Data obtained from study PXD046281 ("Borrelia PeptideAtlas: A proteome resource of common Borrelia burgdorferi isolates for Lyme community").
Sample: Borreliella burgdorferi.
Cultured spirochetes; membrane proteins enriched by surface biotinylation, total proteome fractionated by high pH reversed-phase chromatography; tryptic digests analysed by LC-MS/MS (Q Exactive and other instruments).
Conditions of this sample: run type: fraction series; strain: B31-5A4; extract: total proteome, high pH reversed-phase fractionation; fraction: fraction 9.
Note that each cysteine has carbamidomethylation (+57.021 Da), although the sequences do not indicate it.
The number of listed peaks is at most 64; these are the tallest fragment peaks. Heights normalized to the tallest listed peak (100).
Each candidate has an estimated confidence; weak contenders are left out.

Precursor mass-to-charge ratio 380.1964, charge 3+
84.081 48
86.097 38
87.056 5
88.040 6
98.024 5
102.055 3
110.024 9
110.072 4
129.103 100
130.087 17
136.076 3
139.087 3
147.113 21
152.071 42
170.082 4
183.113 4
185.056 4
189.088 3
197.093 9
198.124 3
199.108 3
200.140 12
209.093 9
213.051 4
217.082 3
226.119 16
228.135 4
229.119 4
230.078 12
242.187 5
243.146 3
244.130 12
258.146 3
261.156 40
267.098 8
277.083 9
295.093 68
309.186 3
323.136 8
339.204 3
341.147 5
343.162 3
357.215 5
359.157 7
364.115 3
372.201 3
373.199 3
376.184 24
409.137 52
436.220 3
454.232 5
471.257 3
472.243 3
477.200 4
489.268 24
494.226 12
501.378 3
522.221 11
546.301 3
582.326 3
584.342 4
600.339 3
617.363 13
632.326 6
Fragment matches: {"147.113": "y1", "261.156": "y2", "489.268": "y4", "617.363": "y5", "309.186": "y5^2", "129.103": "y1-H2O", "130.087": "y1-NH3", "243.146": "y2-H2O", "244.130": "y2-NH3", "357.215": "y3-NH3", "471.257": "y4-H2O", "472.243": "y4-NH3", "600.339": "y5-NH3", "183.113": "b2-H3PO4", "343.162": "DLN internal", "84.081": "Imm-K-NH3", "86.097": "Imm-L/I", "87.056": "Imm-N", "88.040": "Imm-D"}
First choice: T(+79.97)VQIKDLNK
Confidence: high
Also possible: -
Modifications: phosphorylation on T1
Elemental formula: C46H84N13O18P
Error: -10.6 ppm
Cleavages seen: 4 of 8
Order not fixed by the main ion series: T1-I4, D6-L7